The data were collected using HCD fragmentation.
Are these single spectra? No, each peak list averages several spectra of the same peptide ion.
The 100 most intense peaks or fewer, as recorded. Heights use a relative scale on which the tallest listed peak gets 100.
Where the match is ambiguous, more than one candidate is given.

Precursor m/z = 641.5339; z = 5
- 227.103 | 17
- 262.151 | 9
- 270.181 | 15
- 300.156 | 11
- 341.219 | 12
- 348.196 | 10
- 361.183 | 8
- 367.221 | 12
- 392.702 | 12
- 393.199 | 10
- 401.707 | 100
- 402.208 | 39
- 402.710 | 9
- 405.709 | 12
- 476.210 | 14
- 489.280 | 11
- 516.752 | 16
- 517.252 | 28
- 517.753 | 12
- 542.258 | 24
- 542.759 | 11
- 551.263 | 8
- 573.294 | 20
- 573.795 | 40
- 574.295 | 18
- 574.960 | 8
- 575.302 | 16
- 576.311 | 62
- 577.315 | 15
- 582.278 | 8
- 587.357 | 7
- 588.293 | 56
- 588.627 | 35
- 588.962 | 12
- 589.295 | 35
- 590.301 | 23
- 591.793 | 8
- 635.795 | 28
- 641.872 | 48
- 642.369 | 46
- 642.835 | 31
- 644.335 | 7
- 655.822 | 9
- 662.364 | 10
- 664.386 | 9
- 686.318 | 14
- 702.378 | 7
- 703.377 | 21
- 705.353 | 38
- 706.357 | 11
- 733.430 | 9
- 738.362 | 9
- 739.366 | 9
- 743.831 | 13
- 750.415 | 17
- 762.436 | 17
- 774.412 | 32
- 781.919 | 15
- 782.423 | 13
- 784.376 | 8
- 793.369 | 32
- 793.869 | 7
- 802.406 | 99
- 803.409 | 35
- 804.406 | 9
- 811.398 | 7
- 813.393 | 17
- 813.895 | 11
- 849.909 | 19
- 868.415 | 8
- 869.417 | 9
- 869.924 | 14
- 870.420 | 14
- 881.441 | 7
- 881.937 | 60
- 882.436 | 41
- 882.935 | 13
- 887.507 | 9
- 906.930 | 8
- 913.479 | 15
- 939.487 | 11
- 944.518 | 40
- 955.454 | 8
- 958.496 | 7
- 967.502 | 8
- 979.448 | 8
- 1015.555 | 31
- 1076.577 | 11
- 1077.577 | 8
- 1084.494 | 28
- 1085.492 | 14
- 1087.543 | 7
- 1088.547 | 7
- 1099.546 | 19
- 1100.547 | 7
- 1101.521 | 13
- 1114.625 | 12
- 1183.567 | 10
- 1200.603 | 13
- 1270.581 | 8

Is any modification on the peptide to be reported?
No modification to report.

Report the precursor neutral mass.
3202.633 Da, the result of (m/z minus 1.00728) times 5.

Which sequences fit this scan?
QTLVRNNGSEVQSLDPHKIEGVPESNISR (0.99)

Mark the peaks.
[(401.707, "y7++"), (802.406, "y7+"), (576.311, "y5+"), (402.208, "y7++ iso1"), (705.353, "y6+"), (803.409, "y7+ iso1"), (774.412, "y21+++"), (1099.546, "b10+"), (781.919, "y14++"), (577.315, "y5+ iso1"), (869.924, "b16++"), (870.420, "b16++ iso1"), (1200.603, "y11+"), (782.423, "y14++ iso1"), (392.702, "y7-H2O++"), (706.357, "y6+ iso1"), (489.280, "y4+"), (939.487, "y17++"), (300.156, "int. IEG"), (393.199, "y7-H2O++ iso1"), (348.196, "b6-NH3++"), (662.364, "int. PHKIEG"), (262.151, "y2+"), (869.417, "y24+++"), (804.406, "y7+ iso2"), (402.710, "y7++ iso2"), (958.496, "y9+"), (1100.547, "b10+ iso1"), (702.378, "y19+++"), (1087.543, "y10+"), (1088.547, "y10+ iso1")]

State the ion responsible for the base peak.
m/z 401.707, ion y7++, the last 7 residues (PESNISR), charge 2+.

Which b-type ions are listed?
b10 and b16.